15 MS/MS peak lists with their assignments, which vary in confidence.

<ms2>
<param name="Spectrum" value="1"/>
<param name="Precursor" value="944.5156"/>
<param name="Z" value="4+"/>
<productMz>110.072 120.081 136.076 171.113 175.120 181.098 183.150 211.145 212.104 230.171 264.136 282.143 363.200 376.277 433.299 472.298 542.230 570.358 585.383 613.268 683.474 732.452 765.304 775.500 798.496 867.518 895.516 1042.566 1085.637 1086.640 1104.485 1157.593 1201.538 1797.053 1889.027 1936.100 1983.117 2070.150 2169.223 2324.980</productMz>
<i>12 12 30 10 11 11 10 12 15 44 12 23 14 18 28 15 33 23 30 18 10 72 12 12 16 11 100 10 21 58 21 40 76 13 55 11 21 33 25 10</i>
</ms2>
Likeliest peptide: (+229.16)-ELLFYPPSMEAVVSGESC(+57.02)PGK(+229.16)LIEIHGK(+229.16) - high
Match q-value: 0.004 | Residues whose order the peaks leave open: E1-L2, P6-V12, G15-E16, S17-C18, P19-I25
Fragment annotation: 895.516 is b(5) | 732.452 is b(4) | 230.171 is tag ion | 2070.150 is y(15) | 542.230 is PPSME internal | 585.383 is b(3) | 136.076 is Imm-Y | 433.299 is y(2) | 2169.223 is y(16) | 570.358 is y(3) | 1983.117 is y(14) | 376.277 is y(1) | 613.268 is PPSMEA internal | 472.298 is b(2) | 1797.053 is y(12) | 120.081 is Imm-F | 775.500 is y(10)(2+) | 110.072 is Imm-H | 867.518 is a(5) | 171.113 is AV internal

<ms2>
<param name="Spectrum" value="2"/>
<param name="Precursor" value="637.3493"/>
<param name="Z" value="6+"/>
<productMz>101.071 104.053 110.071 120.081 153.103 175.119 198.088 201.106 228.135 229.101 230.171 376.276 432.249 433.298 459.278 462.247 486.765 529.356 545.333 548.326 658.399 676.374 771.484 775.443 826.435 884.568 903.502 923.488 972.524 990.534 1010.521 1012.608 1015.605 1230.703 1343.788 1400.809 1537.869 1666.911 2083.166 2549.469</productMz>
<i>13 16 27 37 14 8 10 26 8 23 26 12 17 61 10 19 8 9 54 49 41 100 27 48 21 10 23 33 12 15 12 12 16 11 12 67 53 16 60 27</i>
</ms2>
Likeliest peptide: (+229.16)-AGTFQAFEQFGQQLLAHGHYASPEIK(+229.16)QK(+229.16) - low
Fragment annotation: 120.081 is Imm-F | 110.071 is Imm-H | 230.171 is tag ion | 101.071 is Imm-Q | 376.276 is y(1) | 459.278 is b(3)

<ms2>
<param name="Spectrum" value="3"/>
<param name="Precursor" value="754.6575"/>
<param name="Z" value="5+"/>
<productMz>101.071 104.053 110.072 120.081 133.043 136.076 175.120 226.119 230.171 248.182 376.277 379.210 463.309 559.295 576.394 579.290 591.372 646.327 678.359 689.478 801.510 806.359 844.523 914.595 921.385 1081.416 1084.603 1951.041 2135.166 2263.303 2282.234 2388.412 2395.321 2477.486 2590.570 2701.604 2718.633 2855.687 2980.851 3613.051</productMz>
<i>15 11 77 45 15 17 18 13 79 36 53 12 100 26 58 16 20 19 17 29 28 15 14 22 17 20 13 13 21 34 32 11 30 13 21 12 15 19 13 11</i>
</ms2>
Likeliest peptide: (+229.16)-SHLAALWPFLGIVAEVLVLVTIIFIYEK(+229.16)R - low
Fragment annotation: 230.171 is tag ion | 110.072 is Imm-H | 120.081 is Imm-F | 175.120 is y(1) | 136.076 is Imm-Y

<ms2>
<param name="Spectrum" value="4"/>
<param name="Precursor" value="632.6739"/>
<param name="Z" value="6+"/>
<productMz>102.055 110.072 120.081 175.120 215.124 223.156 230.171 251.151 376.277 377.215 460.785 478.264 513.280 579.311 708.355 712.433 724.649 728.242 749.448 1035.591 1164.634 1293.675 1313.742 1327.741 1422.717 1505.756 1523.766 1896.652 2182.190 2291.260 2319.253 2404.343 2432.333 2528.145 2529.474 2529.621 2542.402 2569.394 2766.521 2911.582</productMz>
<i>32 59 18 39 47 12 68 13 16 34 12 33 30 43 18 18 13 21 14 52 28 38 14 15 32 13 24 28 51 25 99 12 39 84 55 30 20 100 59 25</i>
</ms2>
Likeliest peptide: (+229.16)-GEFK(+229.16)DEEETVTTK(+229.16)HIHITQATETTTTR - very high
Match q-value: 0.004 | From protein: Clathrin interactor 1 (CLINT1, Q14677) | Residues whose order the peaks leave open: G1-K4, V10-K13, I17-Q19, A20-T21
Fragment annotation: 2569.394 is b(16) | 2319.253 is b(14) | 230.171 is tag ion | 2766.521 is b(18)-NH3 | 110.072 is Imm-H | 1035.591 is b(5) | 2182.190 is b(13) | 579.311 is y(5) | 2432.333 is b(15) | 175.120 is y(1) | 1293.675 is b(7) | 377.215 is y(3) | 478.264 is y(4) | 102.055 is Imm-E | 1422.717 is b(8) | 1164.634 is b(6) | 2291.260 is a(14) | 2911.582 is b(19) | 1523.766 is b(9) | 708.355 is y(6) | 120.081 is Imm-F | 251.151 is HI internal | 1505.756 is b(9)-H2O | 223.156 is HI-CO internal | 460.785 is b(4)(2+) | 2404.343 is a(15)

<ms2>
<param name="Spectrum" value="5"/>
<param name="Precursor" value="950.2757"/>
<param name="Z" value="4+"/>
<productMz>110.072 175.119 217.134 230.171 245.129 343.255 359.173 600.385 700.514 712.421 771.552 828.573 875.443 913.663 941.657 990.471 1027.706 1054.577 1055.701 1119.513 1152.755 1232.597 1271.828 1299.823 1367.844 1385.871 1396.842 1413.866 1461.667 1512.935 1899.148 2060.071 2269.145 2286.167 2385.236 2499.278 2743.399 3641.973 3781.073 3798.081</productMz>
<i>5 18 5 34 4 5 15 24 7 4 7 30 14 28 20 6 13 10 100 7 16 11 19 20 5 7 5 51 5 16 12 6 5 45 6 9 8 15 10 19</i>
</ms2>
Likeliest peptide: (+229.16)-IK(+229.16)AGINPFNVPEK(+229.16)QLNDIEDC(+57.02)DLNVVR - very high
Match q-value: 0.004 | From protein: Proto-oncogene c-Rel (REL, Q04864) | Residues whose order the peaks leave open: P11-E12, K13-L15, N16-D17, C21-D22, L23-V26
Fragment annotation: 1055.701 is b(6) | 1413.866 is b(9) | 2286.167 is y(17) | 230.171 is tag ion | 828.573 is b(4) | 913.663 is a(5) | 600.385 is y(5) | 1299.823 is b(8) | 941.657 is b(5) | 3798.081 is precursor | 1271.828 is a(8) | 175.119 is y(1) | 1512.935 is b(10) | 1152.755 is b(7) | 359.173 is NPF internal | 875.443 is y(7) | 1027.706 is a(6) | 1232.597 is y(10) | 2499.278 is y(19) | 2743.399 is y(21) | 1119.513 is y(9) | 771.552 is b(3) | 700.514 is b(2) | 1385.871 is a(9) | 990.471 is y(8) | 2060.071 is y(15) | 2385.236 is y(18) | 1461.667 is y(12) | 343.255 is b(1) | 2269.145 is y(17)-NH3 | 1396.842 is b(9)-NH3 | 217.134 is PF-CO internal | 712.421 is PEK(+229.16)Q internal | 245.129 is PF internal

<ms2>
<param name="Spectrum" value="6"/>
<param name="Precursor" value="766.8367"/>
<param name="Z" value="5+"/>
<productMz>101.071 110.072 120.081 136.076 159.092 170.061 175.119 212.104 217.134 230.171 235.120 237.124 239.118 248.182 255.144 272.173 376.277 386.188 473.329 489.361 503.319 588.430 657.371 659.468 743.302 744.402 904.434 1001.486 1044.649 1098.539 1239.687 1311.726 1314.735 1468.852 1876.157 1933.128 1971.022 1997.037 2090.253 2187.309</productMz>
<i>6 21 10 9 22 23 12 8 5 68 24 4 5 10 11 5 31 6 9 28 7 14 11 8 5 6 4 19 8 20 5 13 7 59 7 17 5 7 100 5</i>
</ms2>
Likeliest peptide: (+229.16)-SEQLK(+229.16)PLK(+229.16)TYVDPHTYEDPNQAVLK(+229.16) - high
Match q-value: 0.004 | From protein: Ephrin type-A receptor 2 (EPHA2, P29317) | Residues whose order the peaks leave open: S1-K5, P6-Y10, V11-D12, H14-Q21
Fragment annotation: 2090.253 is b(12) | 230.171 is tag ion | 376.277 is y(1) | 489.361 is y(2) | 110.072 is Imm-H | 588.430 is y(3) | 136.076 is Imm-Y | 659.468 is y(4) | 1044.649 is b(5) | 1876.157 is b(10) | 101.071 is Imm-Q | 2187.309 is b(13) | 743.302 is PHTYED internal

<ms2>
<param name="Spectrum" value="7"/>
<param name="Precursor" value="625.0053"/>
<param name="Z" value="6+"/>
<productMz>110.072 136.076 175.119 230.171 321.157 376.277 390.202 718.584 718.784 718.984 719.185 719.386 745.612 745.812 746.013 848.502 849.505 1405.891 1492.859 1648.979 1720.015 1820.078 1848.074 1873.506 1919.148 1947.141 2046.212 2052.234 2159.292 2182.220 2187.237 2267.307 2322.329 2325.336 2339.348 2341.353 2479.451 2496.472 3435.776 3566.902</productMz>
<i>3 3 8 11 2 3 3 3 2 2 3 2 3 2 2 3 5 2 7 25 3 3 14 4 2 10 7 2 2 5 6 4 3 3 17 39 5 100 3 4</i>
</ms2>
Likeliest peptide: not identified

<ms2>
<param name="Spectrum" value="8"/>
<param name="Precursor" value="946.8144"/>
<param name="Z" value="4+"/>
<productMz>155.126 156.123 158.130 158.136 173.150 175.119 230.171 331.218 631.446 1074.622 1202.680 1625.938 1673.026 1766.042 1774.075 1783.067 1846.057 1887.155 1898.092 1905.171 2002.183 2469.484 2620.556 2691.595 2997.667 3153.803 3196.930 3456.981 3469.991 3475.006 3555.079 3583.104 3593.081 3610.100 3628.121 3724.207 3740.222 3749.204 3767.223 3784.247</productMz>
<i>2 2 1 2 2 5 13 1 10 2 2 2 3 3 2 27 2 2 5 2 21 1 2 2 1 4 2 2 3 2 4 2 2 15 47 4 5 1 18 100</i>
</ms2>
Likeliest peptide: (+229.16)-IFAFLANPGLIIPAILLMFLAIYYLNSVSK(+229.16) - low / (+229.16)-TITITVK(+229.16)SVTSDTIHISWK(+229.16)LALPMTALR - very low
Fragment annotation for the leading candidate: 3784.247 is precursor | 230.171 is tag ion | 1202.680 is y(8) | 2469.484 is b(21)

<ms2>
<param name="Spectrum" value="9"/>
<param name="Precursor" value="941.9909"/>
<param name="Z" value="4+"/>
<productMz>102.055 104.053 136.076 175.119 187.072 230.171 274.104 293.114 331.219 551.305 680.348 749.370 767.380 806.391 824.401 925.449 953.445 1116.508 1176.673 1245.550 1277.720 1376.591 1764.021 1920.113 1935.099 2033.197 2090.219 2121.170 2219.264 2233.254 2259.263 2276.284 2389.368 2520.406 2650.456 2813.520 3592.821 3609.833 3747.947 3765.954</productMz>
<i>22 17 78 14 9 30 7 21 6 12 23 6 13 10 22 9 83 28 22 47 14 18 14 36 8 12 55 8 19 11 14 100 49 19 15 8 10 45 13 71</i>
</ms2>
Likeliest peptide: (+229.16)-TGYESGEYEMLGEGLGVK(+229.16)ETPQQK(+229.16)YQR - very high
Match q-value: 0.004 | From protein: Dynactin subunit 2 (DCTN2, Q13561) | Residues whose order the peaks leave open: G2-Y3, G16-V17, K18-E19, P21-Q26
Fragment annotation: 2276.284 is y(16) | 953.445 is b(7) | 136.076 is Imm-Y | 2090.219 is y(14) | 2389.368 is y(17) | 1245.550 is b(9) | 1920.113 is y(12) | 230.171 is tag ion | 1116.508 is b(8) | 680.348 is b(4) | 1176.673 is y(7) | 824.401 is b(6) | 102.055 is Imm-E | 293.114 is YE internal | 2520.406 is y(18) | 2219.264 is y(15) | 1376.591 is b(10) | 104.053 is Imm-M | 2259.263 is y(16)-NH3 | 1277.720 is y(8) | 175.119 is y(1) | 1764.021 is y(10) | 767.380 is b(5) | 551.305 is b(3) | 2033.197 is y(13) | 806.391 is b(6)-H2O | 925.449 is a(7) | 187.072 is GE internal | 274.104 is ESG internal | 331.219 is b(1) | 749.370 is b(5)-H2O

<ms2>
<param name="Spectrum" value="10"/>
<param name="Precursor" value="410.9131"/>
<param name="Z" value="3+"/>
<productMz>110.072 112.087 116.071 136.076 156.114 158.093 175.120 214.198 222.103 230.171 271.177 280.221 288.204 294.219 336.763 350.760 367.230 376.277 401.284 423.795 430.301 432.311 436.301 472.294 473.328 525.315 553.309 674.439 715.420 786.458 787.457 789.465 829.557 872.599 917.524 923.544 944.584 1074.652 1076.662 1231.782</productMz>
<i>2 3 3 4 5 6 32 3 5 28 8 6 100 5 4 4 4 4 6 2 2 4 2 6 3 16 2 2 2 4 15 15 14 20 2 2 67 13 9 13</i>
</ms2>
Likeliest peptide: unassigned

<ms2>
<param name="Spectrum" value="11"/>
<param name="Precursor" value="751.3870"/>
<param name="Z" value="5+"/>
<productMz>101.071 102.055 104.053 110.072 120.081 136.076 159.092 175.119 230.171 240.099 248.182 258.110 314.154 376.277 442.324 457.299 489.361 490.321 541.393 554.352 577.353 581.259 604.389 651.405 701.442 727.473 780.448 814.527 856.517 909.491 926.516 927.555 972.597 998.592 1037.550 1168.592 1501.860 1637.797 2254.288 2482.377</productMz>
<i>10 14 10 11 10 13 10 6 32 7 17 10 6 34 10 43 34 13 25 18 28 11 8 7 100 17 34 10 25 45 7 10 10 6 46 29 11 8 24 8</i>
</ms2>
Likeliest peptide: no confident match

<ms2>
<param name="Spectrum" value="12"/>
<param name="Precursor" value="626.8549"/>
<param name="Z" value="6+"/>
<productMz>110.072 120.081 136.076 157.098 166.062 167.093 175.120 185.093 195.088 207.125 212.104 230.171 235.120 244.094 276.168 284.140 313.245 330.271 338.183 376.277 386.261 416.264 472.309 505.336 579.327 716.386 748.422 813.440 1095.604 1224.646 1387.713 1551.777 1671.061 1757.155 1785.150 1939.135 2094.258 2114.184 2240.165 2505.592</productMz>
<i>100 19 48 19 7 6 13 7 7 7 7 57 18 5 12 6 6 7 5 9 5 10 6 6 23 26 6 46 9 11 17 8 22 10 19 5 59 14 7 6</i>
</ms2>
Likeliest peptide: (+229.16)-WQTK(+229.16)PK(+229.16)LTIHGDLYYEGK(+229.16)EFETR - high
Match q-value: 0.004 | From protein: Splicing factor 3B subunit 2 (SF3B2, Q13435) | Residues whose order the peaks leave open: W1-T8, I9-Y14, G17-E21
Fragment annotation: 110.072 is Imm-H | 230.171 is tag ion | 136.076 is Imm-Y | 1671.061 is b(8) | 120.081 is Imm-F | 1387.713 is y(9) | 175.120 is y(1) | 276.168 is y(2) | 1224.646 is y(8) | 1095.604 is y(7)

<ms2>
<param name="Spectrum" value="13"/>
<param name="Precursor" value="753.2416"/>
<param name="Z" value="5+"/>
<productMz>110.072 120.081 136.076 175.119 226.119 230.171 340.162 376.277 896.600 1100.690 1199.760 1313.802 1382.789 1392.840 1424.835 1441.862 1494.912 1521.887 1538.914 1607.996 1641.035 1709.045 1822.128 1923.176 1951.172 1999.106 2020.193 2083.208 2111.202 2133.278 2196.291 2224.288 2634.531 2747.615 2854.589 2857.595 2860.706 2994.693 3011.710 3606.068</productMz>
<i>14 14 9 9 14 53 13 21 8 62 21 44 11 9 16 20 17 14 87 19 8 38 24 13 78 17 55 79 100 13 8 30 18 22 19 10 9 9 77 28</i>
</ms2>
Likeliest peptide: no confident match

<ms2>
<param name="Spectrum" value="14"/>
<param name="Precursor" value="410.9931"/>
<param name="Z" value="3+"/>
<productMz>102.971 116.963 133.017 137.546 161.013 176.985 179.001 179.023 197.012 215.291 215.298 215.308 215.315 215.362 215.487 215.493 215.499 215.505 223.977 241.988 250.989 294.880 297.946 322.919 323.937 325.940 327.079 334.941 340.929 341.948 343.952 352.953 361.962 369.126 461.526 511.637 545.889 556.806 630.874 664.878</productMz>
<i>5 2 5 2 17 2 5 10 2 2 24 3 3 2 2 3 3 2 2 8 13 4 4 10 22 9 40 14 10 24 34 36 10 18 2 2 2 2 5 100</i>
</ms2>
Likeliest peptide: no peptide assigned

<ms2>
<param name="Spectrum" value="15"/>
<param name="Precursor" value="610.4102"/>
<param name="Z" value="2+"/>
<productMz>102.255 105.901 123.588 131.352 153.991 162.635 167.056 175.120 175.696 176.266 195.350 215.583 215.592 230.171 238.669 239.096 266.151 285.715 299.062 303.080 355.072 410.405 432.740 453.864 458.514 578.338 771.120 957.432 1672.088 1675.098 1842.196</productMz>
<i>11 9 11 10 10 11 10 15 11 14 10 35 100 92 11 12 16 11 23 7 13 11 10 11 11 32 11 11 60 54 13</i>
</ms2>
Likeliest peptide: not identified

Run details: The sample derives from Homo sapiens. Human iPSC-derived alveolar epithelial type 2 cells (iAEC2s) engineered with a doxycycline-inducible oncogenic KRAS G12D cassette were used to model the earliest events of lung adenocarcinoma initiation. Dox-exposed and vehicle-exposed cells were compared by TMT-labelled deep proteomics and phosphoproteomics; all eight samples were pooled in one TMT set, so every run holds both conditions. The digesting enzyme was trypsin. Instrument: Q Exactive HF-X. Fragment peaks have been charge-reduced to 1+ wherever their charge could be determined.